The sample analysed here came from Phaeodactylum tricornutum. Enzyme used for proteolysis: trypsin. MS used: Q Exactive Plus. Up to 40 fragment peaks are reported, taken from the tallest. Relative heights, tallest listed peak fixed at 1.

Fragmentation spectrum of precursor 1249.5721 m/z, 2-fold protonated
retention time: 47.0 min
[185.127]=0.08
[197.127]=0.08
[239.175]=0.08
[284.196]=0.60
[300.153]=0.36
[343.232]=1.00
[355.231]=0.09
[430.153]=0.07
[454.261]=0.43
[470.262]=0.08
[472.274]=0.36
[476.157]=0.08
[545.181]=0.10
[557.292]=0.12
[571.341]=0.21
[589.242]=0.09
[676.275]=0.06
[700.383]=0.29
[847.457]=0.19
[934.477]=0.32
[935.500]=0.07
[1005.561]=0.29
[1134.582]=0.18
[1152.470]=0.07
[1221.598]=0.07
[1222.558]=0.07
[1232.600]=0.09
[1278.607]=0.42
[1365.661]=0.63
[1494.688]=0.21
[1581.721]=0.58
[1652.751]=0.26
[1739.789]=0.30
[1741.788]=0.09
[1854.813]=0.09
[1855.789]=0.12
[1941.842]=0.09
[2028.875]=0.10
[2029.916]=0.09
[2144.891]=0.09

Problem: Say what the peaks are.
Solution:
mz,ion
343.232,y3
1365.661,y13
284.196,b3
1581.721,y15
454.261,y4-18
1278.607,y12
472.274,y4
300.153,internal IAD
934.477,y8
1739.789,y17
700.383,y6
1652.751,y16
1494.688,y14
571.341,y5
847.457,y7
557.292,b6
2028.875,y20
1941.842,y19
1854.813,y18
355.231,b4
470.262,b5
185.127,internal IA
197.127,internal PV
1221.598,y11

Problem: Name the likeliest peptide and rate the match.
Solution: AVIADSSDSASESGSEASFEVEPVK - almost certain, 99%

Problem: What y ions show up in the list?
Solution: y3, y4, y5, y6, y7, y8, y11, y12, y13, y14, y15, y16, y17, y18, y19 and y20.